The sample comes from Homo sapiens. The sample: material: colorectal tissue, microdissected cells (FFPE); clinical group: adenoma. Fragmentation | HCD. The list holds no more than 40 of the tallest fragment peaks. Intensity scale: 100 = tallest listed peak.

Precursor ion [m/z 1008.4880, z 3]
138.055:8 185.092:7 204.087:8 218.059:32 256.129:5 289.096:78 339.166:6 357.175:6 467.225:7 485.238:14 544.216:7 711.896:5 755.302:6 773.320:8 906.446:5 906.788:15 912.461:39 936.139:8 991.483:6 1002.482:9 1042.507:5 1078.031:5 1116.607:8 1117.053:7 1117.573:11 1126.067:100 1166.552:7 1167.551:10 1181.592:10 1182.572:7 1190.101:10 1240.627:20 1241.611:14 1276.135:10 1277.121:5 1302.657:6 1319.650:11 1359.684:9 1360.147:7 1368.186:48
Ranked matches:
1. C[+57.0215]GAPSATQPATAETQHIADQVRSQLEEK (prob. 0.90)
Mods: carbamidomethylation on C1; Molecular formula: C124H203N39O47S; Precursor mass error: +0.2 ppm; Explained intensity: 80%; Backbone bonds with an ion: 10 of 27; Source protein: Cystatin-B (CSTB, P04080); Location: 3-30; Taxon: Homo sapiens; Order not shown by the fragments: C1-G2, P9-T11, A12-I17, A18-D19, Q20-K28
Ion assignments:
internal-PS 185.092
b(2) 218.059
internal-APS 256.129
b(3) 289.096
internal-PSAT 357.175
internal-PSATQ 485.238
b(6) 544.216
b(8)-H2O 755.302
b(8) 773.320
y(25) 3+ 912.461
y(26) 3+ 936.139
y(17) 2+ 991.483
p-H2O 3+ 1002.482
y(9) 1116.607
y(20)-H2O 2+ 1117.053
y(20)-NH3 2+ 1117.573
y(20) 2+ 1126.067
y(21)-NH3 2+ 1181.592
y(21) 2+ 1190.101
y(22) 2+ 1240.627
y(23) 2+ 1276.135
y(11) 1302.657
y(24) 2+ 1319.650
y(25)-NH3 2+ 1359.684
y(25) 2+ 1368.186